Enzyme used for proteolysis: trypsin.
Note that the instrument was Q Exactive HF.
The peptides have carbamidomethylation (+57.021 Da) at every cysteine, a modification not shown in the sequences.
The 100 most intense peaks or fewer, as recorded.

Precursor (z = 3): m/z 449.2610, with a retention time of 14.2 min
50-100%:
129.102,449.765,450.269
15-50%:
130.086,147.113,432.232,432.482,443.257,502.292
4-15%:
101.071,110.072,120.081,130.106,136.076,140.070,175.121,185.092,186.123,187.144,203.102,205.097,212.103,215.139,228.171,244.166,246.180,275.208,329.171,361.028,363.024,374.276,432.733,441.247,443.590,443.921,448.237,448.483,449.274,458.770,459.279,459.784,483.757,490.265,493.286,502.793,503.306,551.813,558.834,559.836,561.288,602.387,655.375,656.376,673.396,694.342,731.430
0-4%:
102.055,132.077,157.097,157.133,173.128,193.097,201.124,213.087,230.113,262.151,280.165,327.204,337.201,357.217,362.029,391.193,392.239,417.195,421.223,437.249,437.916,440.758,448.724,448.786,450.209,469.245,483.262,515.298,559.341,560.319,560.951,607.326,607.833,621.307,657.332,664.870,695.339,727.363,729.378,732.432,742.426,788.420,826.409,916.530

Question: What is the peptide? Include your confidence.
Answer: {"QTISGKEVEVKK": "confident, 99%"}

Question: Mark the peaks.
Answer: 101.071 (a1), 102.055 (immonium E), 129.102 (y1-H2O), 130.086 (y1-NH3), 130.106 (y1-H2O iso1), 147.113 (y1), 212.103 (b2-H2O), 213.087 (b2-NH3), 230.113 (b2), 275.208 (y2), 357.217 (y6-H2O²⁺), 374.276 (y3), 443.257 (p-H2O³⁺), 443.590 (p-H2O³⁺ iso1), 443.921 (p-H2O³⁺ iso2), 469.245 (b5-H2O), 493.286 (y9-H2O²⁺), 502.292 (y9²⁺), 502.793 (y9²⁺ iso1), 558.834 (y10²⁺), 559.341 (y10²⁺ iso1), 602.387 (y5), 727.363 (b7-NH3), 731.430 (y6), 732.432 (y6 iso1)

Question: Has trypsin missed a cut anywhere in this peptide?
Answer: Cleavage did not occur after K6 and K11; the total is 2.

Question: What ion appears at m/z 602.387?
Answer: At m/z 602.387 the ion is y5, which denotes the last 5 residues (VEVKK), charge 1+.

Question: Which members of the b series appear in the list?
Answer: b2.

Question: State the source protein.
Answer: RRM domain-containing protein (100120768, A0A7M7LRB5), residues 199 to 210.